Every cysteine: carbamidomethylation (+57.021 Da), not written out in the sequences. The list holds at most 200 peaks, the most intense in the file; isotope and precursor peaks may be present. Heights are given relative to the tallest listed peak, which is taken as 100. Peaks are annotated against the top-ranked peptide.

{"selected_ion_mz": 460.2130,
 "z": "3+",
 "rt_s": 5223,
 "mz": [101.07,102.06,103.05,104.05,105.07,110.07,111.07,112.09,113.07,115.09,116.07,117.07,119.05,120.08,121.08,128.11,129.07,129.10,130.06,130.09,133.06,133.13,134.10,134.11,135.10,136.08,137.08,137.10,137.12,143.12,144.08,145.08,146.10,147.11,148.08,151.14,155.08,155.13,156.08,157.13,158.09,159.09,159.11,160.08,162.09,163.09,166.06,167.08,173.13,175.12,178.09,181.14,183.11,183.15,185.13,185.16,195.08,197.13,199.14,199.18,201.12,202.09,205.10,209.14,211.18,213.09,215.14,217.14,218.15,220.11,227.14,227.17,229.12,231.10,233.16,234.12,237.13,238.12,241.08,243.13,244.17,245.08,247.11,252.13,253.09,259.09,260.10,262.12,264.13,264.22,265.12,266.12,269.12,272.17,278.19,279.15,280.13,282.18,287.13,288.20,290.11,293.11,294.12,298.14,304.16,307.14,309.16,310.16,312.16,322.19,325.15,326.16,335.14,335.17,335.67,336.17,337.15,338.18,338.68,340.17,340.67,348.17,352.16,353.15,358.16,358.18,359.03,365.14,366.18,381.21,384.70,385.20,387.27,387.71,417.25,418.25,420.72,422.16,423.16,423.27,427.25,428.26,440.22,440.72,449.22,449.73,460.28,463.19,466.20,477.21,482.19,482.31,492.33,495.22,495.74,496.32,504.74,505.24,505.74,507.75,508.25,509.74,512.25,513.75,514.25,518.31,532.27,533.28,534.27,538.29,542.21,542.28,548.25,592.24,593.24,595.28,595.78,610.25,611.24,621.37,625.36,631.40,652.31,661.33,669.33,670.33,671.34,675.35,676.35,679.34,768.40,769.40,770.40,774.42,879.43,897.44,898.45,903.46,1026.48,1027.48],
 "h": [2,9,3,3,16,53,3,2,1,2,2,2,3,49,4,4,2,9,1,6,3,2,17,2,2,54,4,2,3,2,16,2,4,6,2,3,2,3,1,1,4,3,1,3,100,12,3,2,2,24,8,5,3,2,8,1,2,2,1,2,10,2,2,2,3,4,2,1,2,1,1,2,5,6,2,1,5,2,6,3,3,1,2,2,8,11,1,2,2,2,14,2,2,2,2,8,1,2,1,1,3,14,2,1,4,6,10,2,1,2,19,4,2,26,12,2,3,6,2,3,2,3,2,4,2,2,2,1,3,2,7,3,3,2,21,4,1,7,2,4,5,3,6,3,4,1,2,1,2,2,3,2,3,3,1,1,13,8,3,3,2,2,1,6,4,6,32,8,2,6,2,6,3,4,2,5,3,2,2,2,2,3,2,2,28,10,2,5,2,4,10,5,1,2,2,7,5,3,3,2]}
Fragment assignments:
m/z 102.06: immonium E
m/z 110.07: immonium H
m/z 111.07: immonium H iso1
m/z 112.09: immonium R-17
m/z 120.08: immonium F
m/z 121.08: immonium F iso1
m/z 136.08: immonium Y
m/z 137.08: immonium Y iso1
m/z 158.09: y1-17
m/z 162.09: a1
m/z 163.09: a1 iso1
m/z 175.12: y1
m/z 201.12: int EV-28
m/z 209.14: int VH-28
m/z 215.14: int LE-28
m/z 229.12: int EV
m/z 231.10: int EE-28
m/z 237.13: int VH
m/z 241.08: int EE-18
m/z 243.13: int LE
m/z 253.09: int HD
m/z 259.09: int EE
m/z 260.10: int EE iso1
m/z 265.12: int YE-28
m/z 266.12: int YE-28 iso1
m/z 287.13: y2-17
m/z 293.11: int YE
m/z 294.12: int YE iso1
m/z 304.16: y2
m/z 325.15: a2
m/z 326.16: a2 iso1
m/z 335.14: b2-18
m/z 335.17: y5^2+
m/z 335.67: y5^2+ iso1
m/z 336.17: y5^2+ iso2
m/z 348.17: int EVH-18
m/z 352.16: int VHD
m/z 353.15: b2
m/z 366.18: int EVH
m/z 384.70: y6^2+
m/z 385.20: y6^2+ iso1
m/z 417.25: y3
m/z 418.25: y3 iso1
m/z 422.16: int YEE
m/z 423.16: int YEE iso1
m/z 440.22: y7-18^2+
m/z 440.72: y7-18^2+ iso1
m/z 449.22: y7^2+
m/z 449.73: y7^2+ iso1
m/z 482.19: b3
m/z 495.22: int EEVH
m/z 504.74: y8-18^2+
m/z 505.24: y8-18^2+ iso1
m/z 505.74: y8-18^2+ iso2
m/z 513.75: y8^2+
m/z 514.25: y8^2+ iso1
m/z 532.27: y4
m/z 533.28: y4 iso1
m/z 534.27: y4 iso2
m/z 595.28: y9^2+
m/z 595.78: y9^2+ iso1
m/z 611.24: b4
m/z 652.31: y5-17
m/z 669.33: y5
m/z 670.33: y5 iso1
m/z 671.34: y5 iso2
m/z 768.40: y6
m/z 769.40: y6 iso1
m/z 770.40: y6 iso2
m/z 879.43: y7-18
m/z 897.44: y7
m/z 898.45: y7 iso1
m/z 1026.48: y8
m/z 1027.48: y8 iso1
Peptide matches:
  (ac)-FYEEVHDLER (firm, 99%)
PTMs: acetylation on the N-terminus
Monoisotopic mass: 1377.6201 Da
Precursor error: -2.1 ppm
Explained intensity: 65%
Bonds covered: 9 of 9
Order taken from the database: none

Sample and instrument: The origin of the sample is Homo sapiens. The study follows nerve growth factor (NGF)-induced TrkA signaling over time in human neuroblastoma SH-SY5Y cells with tetracycline-inducible TrkA expression. Triple SILAC-labelled cells were stimulated with NGF for different times and analysed at the phosphoproteome, interactome and proteome level, in biological replicates. Each run mixes three time points, one per SILAC label. The sample: strain: SH-SY5Y; material: cells; genotype: tetracycline-inducible TrkA expression, induced; treatment: NGF, unstimulated control (SILAC mix); method: Q Exactive, triple SILAC labelling; extract: whole proteome, fractionated; silac time points: 0, 24, 48 h; fraction: F6. Enzyme: trypsin. Tandem mass spectra were obtained by HCD.